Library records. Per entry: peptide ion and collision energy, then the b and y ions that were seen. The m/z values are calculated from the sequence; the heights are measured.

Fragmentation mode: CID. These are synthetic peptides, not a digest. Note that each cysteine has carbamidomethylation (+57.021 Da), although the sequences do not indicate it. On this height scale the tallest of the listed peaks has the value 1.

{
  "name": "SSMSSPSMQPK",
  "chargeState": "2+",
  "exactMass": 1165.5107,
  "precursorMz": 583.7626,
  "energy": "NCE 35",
  "data": [[687.35, 1.00, "y6"], [496.73, 0.44, "y9 2+"], [861.41, 0.43, "y8"], [774.38, 0.36, "y7"], [244.17, 0.18, "y2"], [923.36, 0.17, "b9"], [480.18, 0.14, "b5"], [393.14, 0.11, "b4"], [992.45, 0.07, "y9"], [372.22, 0.06, "y3"], [540.25, 0.05, "y10 2+"], [306.11, 0.04, "b3"], [795.30, 0.04, "b8"], [590.30, 0.03, "y5"], [387.69, 0.02, "y7 2+"], [503.26, 0.02, "y4"], [1020.41, 0.02, "b10"], [175.07, 0.01, "b2"]]
}

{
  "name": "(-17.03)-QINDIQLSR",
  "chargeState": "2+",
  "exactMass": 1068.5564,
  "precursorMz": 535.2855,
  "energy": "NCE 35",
  "data": [[503.29, 1.00, "y4"], [567.28, 0.79, "b5"], [375.24, 0.44, "y3"], [454.19, 0.33, "b4"], [808.42, 0.32, "b7"], [262.15, 0.26, "y2"], [895.45, 0.15, "b8"], [423.23, 0.13, "y7 2+"], [695.34, 0.12, "b6"], [616.38, 0.11, "y5"], [175.12, 0.10, "y1"], [731.40, 0.08, "y6"], [339.17, 0.07, "b3"], [479.77, 0.07, "y8 2+"], [225.12, 0.02, "b2"], [252.15, 0.01, "y4 2+"], [308.69, 0.01, "y5 2+"], [366.21, 0.01, "y6 2+"], [845.45, 0.01, "y7"]]
}

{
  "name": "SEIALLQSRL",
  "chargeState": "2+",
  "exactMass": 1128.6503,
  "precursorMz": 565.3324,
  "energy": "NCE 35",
  "data": [[499.79, 1.00, "b9 2+"], [616.38, 0.14, "y5"], [503.29, 0.13, "y4"], [514.29, 0.09, "b5"], [627.37, 0.09, "b6"], [375.24, 0.08, "y3"], [800.50, 0.07, "y7"], [729.46, 0.06, "y6"], [755.43, 0.06, "b7"], [998.56, 0.06, "b9"], [401.20, 0.05, "b4"], [330.17, 0.04, "b3"], [457.30, 0.04, "y8 2+"], [217.08, 0.03, "b2"], [288.20, 0.03, "y2"], [842.46, 0.03, "b8"], [913.58, 0.03, "y8"]]
}